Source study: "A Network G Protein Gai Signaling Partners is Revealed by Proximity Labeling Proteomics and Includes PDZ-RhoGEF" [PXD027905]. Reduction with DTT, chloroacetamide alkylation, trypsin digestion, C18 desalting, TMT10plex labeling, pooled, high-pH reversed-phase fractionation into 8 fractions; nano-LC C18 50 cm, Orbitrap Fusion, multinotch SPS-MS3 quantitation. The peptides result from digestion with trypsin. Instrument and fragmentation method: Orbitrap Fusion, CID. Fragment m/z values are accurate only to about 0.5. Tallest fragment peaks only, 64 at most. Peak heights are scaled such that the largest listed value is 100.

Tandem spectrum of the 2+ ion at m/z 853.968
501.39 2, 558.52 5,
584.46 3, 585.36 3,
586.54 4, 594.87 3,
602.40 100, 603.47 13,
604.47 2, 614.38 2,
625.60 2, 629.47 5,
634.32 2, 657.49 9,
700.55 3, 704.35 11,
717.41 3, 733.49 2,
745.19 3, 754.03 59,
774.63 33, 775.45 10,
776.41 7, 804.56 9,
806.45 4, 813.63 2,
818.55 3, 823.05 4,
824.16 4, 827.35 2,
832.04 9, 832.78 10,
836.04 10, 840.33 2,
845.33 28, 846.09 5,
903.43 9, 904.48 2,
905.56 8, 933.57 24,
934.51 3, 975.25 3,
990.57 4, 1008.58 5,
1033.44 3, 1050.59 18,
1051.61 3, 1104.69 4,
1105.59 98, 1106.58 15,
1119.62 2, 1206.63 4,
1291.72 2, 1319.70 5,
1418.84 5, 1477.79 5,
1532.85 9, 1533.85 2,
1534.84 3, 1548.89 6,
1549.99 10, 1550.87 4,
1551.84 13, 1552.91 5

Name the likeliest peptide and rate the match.
AEVK[TMT6plex]FEGDTLVNR
Estimated confidence: 99%

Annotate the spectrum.
602.40 (y(5)); 1105.59 (b(8)); 754.03 (y(11)^2); 774.63 (y(7)); 845.33 (precursor-18^2); 933.57 (b(6)); 1050.59 (y(9)); 1106.58 (b(8) 13C); 603.47 (y(5) 13C); 704.35 (y(10)^2); 775.45 (y(7) 13C); 657.49 (b(4)); 804.56 (b(5)); 1532.85 (b(12)); 903.43 (y(8)); 905.56 (a(6)); 1319.70 (b(10)); 629.47 (a(4)); 1418.84 (b(11)); 990.57 (b(7)); 1206.63 (b(9)); 585.36 (y(5)-17); 1051.61 (y(9) 13C); 717.41 (y(6)); 934.51 (b(6) 13C); 1033.44 (y(9)-17); 818.55 (y(12)^2); 584.46 (y(5)-18); 904.48 (y(8) 13C); 1291.72 (a(10)); 501.39 (y(4)); 1533.85 (b(12) 13C)